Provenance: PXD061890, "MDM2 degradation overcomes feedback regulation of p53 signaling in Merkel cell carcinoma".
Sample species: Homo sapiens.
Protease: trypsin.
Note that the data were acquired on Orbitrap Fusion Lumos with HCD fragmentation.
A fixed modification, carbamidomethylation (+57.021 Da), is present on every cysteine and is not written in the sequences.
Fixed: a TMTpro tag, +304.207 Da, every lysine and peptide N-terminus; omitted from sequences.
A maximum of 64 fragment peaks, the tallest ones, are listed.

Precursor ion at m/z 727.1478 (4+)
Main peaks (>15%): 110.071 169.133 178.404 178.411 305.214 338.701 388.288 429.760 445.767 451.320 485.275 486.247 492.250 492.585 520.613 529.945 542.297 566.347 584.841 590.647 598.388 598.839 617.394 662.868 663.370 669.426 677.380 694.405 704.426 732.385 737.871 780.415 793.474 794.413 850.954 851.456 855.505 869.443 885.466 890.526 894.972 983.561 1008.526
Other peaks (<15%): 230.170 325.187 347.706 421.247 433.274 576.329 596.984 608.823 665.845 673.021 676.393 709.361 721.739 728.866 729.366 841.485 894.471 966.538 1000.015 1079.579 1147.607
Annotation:
m/z 451.320: y(1) +K
m/z 566.347: y(2) +D
m/z 694.405: y(3) +Q
m/z 347.706: y(3)^2+
m/z 793.474: y(4) +V
m/z 890.526: y(5) +P
m/z 445.767: y(5)^2+
m/z 732.385: b(4)
m/z 869.443: b(5) +H
m/z 1079.579: b(7) +PL
m/z 608.823: b(8)^2+ +H
m/z 665.845: b(9)^2+ +N
m/z 709.361: b(10)^2+ +S
m/z 737.871: b(11)^2+ +G
m/z 492.250: b(11)^3+
m/z 794.413: b(12)^2+ +L
m/z 529.945: b(12)^3+
m/z 850.954: b(13)^2+ +L
m/z 894.471: b(14)^2+ +S
m/z 1008.526: b(16)^2+ +LD
m/z 676.393: y(3)-18
m/z 677.380: y(3)-17
m/z 338.701: y(3)-18^2+
m/z 728.866: b(11)-18^2+
m/z 885.466: b(14)-18^2+
m/z 1000.015: b(16)-17^2+
m/z 325.187: internal PVQ
m/z 110.071: immonium H
m/z 305.214: whole tag
m/z 492.585: b(11)^3+ isotope
m/z 729.366: b(11)-18^2+ isotope
m/z 851.456: b(13)^2+ isotope
m/z 894.972: b(14)^2+ isotope
Putative IDs:
#1 PSENHPLHNSGLLSLDPVQDK: 99%
PTMs: only the fixed ones; Elemental formula: C115[13C]14H207N31[15N]4O40; Calculated monoisotopic mass: 2904.5591 Da; Explained intensity: 57%; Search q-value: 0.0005; Protein's organism: Homo sapiens; Precursor neutral mass: 2904.562 Da